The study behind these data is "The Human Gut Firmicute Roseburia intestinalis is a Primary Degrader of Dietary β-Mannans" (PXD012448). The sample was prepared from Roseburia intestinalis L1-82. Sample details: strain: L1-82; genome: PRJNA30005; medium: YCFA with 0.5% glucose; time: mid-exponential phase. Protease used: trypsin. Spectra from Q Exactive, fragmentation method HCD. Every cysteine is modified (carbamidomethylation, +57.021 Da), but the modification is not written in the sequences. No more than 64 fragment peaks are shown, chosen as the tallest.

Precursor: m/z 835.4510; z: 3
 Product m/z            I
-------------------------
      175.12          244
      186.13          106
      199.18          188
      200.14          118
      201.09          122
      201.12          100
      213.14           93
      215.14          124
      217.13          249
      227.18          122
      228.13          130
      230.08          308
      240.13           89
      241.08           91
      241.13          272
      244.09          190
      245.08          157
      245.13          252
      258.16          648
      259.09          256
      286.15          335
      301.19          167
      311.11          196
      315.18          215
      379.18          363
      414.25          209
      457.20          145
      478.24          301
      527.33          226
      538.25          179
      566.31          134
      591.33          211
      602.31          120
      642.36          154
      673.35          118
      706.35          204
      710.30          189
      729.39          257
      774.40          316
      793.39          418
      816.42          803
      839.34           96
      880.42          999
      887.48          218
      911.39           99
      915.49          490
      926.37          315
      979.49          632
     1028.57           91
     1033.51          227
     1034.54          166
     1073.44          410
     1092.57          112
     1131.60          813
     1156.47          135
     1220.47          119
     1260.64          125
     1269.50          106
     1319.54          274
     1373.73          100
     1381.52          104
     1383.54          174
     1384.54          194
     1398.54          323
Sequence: KELSSATTTNINLPFITATAEGPK
Estimated confidence: highly likely, 90%
Other possibilities: -
Calculated monoisotopic mass: 2503.3170 Da
Precursor error: +5.7 ppm
Intensity explained: 17%
Bond coverage: 9 of 23
Species: Roseburia intestinalis
Precursor neutral mass: 2503.331 Da
Order taken from the database: K1-N10, I11-N12, T19-E21, G22-K24
Fragment matches: 240.13 b2-18, 301.19 y3, 566.31 y11^2, 602.31 y6, 673.35 y7, 774.40 y8, 887.48 y9, 1033.51 b10, 1034.54 y10, 1131.60 y11, 1260.64 b12, 1373.73 b13